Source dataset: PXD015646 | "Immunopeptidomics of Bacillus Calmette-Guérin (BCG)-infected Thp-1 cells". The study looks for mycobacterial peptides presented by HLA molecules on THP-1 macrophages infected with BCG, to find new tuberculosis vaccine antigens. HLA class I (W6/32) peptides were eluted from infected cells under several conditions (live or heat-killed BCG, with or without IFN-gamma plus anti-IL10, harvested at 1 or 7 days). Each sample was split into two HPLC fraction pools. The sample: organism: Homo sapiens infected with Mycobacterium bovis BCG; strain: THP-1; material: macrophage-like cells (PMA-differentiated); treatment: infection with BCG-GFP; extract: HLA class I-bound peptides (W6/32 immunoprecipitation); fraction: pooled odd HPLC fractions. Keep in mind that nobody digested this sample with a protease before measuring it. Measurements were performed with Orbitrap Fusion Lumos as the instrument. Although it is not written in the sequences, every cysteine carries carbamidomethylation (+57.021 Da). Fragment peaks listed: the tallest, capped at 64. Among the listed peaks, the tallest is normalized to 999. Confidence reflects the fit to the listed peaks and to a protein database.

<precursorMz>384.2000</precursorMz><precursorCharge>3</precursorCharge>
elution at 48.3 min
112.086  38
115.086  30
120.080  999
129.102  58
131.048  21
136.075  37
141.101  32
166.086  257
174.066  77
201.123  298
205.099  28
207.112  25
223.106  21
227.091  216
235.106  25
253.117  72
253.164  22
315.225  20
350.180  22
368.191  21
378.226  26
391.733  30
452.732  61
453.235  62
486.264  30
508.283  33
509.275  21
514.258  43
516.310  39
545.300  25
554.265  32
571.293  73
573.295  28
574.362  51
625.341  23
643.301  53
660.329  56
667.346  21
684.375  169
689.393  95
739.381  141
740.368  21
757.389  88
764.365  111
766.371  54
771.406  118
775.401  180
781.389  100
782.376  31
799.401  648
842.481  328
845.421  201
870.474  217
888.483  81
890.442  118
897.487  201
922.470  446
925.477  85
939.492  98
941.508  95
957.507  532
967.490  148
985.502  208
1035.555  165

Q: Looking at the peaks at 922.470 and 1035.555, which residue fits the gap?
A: The spacing of 113.085 matches leucine or isoleucine (L/I), whose residue mass is 113.084.

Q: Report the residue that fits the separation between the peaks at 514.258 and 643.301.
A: Gap of 129.043 observed, consistent with residue mass 129.043 for glutamate (E).

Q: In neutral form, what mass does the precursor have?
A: The expression (m/z − 1.00728) × 3 evaluates to 1149.578 Da.

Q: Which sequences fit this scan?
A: DLREERVSF
ID confidence: high, 99%

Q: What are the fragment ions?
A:
m/z 112.09: R-17 immonium
m/z 120.08: F immonium
m/z 166.09: y1
m/z 201.12: a2
m/z 235.11: y2-18
m/z 253.12: y2
m/z 368.19: b3-17
m/z 452.73: y7-18(2+)
m/z 453.24: y7-18(2+) M+1
m/z 486.26: a4
m/z 508.28: y4
m/z 509.28: y8-18(2+)
m/z 514.26: b4
m/z 571.29: int REER
m/z 643.30: b5
m/z 766.37: y6
m/z 771.41: a6
m/z 781.39: b6-18
m/z 782.38: b6-17
m/z 799.40: b6
m/z 922.47: y7
m/z 957.51: a8
m/z 967.49: b8-18
m/z 985.50: b8
m/z 1035.56: y8

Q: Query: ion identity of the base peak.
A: At m/z 120.080 the ion is F immonium, which denotes the immonium ion of phenylalanine.

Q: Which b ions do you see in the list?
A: b4, b5, b6 and b8.